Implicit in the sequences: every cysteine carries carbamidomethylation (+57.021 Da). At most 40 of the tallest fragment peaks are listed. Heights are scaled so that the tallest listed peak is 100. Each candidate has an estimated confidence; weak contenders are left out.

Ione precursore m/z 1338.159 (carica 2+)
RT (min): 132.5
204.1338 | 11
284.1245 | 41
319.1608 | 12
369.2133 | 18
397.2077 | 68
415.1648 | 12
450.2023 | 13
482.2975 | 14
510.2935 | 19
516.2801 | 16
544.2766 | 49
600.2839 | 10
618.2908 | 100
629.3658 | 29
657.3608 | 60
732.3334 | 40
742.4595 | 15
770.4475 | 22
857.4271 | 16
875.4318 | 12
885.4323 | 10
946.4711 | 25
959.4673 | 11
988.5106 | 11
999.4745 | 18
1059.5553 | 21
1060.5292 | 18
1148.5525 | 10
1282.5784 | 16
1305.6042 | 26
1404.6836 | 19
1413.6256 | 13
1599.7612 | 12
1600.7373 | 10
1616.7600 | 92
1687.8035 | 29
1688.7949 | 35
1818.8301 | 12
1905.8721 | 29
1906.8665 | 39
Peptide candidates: {"LPGELFISMAPDVGTSTNLNPAMDGK": 0.99}
PTMs: none
Chemical formula: C116H187N29O39S2
Cleavages seen: 15 of 25
Peaks accounted for: 204.1338 = y2; 319.1608 = y3; 450.2023 = y4; 618.2908 = y6; 732.3334 = y7; 959.4673 = y9; 1305.6042 = y13; 1404.6836 = y14; 1616.7600 = y16; 1687.8035 = y17; 1818.8301 = y18; 1905.8721 = y19; 397.2077 = b4; 510.2935 = b5; 657.3608 = b6; 770.4475 = b7; 988.5106 = b9; 1059.5553 = b10; 600.2839 = y6-H2O; 369.2133 = a4; 482.2975 = a5; 629.3658 = a6; 284.1245 = int. PGE; 415.1648 = int. MAPD; 544.2766 = int. PGELF; 1688.7949 = y17 M+1; 1906.8665 = y19 M+1

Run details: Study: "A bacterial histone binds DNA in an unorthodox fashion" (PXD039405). The digestion used trypsin. The fragmentation method was HCD.